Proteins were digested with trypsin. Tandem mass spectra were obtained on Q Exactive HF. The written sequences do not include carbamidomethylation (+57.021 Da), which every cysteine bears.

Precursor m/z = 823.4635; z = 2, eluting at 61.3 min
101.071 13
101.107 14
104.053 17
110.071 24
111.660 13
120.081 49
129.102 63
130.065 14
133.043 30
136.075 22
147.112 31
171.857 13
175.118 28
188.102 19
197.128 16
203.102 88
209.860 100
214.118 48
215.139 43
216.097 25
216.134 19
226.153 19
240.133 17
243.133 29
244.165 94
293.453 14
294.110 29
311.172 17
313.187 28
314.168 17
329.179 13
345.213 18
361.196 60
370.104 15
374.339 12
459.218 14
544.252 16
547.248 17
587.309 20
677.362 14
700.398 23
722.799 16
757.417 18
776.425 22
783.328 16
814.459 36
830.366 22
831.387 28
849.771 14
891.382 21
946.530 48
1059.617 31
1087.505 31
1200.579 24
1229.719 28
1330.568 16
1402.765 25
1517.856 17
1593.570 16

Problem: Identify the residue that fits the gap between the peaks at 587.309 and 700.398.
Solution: Spacing 113.089 -> leucine or isoleucine (L/I), residue mass 113.084.

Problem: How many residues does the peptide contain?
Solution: Residues: 16.

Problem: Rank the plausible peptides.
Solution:
- KSNSGLLGLVGQFTPK, almost certain, 99%

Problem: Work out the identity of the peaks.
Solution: {"Imm-Q": 101.071, "a1": 101.107, "Imm-F": 120.081, "y1-H2O": 129.102, "y1": 147.112, "b2": 216.134, "y2-H2O": 226.153, "y2": 244.165, "y3": 345.213, "b6": 587.309, "y6": 677.362, "b7": 700.398, "b8": 757.417, "y7": 776.425, "prec-H2O++": 814.459, "y9": 946.530, "y10": 1059.617, "y12": 1229.719, "b14": 1402.765}

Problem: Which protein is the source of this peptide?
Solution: Neurogenic locus notch homolog protein 1-like isoform X1 (LOC116305499, A0A6P8IW82, Actinia tenebrosa), residues 947 to 962.

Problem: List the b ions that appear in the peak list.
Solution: b2, b6, b7, b8 and b14.

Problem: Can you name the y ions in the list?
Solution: y1, y2, y3, y6, y7, y9, y10 and y12.